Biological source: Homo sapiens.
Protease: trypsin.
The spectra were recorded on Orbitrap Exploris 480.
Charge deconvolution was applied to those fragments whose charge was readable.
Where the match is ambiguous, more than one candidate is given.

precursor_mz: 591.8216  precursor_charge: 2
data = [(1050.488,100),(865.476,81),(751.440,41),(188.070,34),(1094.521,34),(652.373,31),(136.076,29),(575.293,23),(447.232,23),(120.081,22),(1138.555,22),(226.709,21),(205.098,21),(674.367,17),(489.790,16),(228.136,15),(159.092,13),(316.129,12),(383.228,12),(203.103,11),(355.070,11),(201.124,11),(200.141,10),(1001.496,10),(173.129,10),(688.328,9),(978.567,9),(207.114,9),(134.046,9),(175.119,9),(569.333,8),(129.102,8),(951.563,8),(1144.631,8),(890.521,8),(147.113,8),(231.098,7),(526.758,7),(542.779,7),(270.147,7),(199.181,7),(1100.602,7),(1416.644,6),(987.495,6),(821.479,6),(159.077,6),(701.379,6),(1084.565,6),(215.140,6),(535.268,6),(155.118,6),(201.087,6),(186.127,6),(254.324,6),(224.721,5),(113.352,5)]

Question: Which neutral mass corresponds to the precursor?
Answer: In daltons, 1181.629, from (m/z − 1.00728) × 2.

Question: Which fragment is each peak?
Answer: 134.046 (y1), 270.147 (b3), 383.228 (b4), 652.373 (b7), 751.440 (b8), 865.476 (b9), 978.567 (b10)

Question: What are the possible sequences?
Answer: TPAIPTAVNLAD - 0.99

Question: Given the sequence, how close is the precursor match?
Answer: Expected m/z 591.8219; deviation -0.5 ppm.